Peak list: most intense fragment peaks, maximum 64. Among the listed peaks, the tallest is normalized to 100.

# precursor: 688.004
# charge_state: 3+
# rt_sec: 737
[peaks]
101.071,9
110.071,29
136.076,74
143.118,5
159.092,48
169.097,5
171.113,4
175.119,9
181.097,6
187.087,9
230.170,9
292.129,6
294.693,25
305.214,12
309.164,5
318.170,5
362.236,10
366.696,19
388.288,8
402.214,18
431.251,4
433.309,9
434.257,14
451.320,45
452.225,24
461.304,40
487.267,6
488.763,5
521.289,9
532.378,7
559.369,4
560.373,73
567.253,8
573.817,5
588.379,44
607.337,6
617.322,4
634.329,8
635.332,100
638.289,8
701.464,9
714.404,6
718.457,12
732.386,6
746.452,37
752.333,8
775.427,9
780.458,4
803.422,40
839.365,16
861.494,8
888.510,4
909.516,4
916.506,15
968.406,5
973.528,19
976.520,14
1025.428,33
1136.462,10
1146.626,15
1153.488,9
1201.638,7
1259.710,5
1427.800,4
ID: (tmtpro)-GVVWYQGESNADYNR
Confidence: very high
Competing matches: nothing close
Modifications: a TMTpro tag on the N-terminus | Elemental formula: C85[13C]7H133N23[15N]2O29 | Share of listed intensity explained: 45% | Cleavages seen: 13 of 14 | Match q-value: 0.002 | Protein match: Sialate O-acetylesterase (Siae, P70665) | Species: Mus musculus | Measured neutral mass: 2060.990 Da
Explained peaks:
ion	m/z
imm Q	101.071
imm Y	136.076
imm W	159.092
y1	175.119
int YQ	292.129
intact tag	305.214
b1	362.236
a2	433.309
y3	452.225
b2	461.304
a3	532.378
b3	560.373
y4	567.253
y5	638.289
a4	718.457
b4	746.452
y6	752.333
y7	839.365
b5	909.516
y8	968.406
y9	1025.428
y10-NH3	1136.462
y10	1153.488

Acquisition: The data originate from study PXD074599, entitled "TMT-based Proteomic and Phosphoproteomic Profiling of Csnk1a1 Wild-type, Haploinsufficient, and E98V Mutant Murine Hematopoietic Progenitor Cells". Biological source: Mus musculus. The study profiles the proteome and phosphoproteome of murine hematopoietic progenitor cells carrying different Csnk1a1 genotypes: wild type, heterozygous floxed, Cre-excised haploinsufficient (modelling del(5q) MDS) and the E98V point mutant. All genotypes were multiplexed with TMTpro 16-plex labelling, and the pooled peptides were high-pH fractionated, with phosphopeptides enriched for the phosphoproteome. Recorded for this sample: material: hematopoietic progenitor cells; extract: total proteome; mixed genotypes: Csnk1a1 wild type, heterozygous floxed, haploinsufficient, E98V mutant; fraction: 28. Peptides were generated by digestion with trypsin. Spectra were acquired by HCD fragmentation; the instrument was Orbitrap Exploris 480.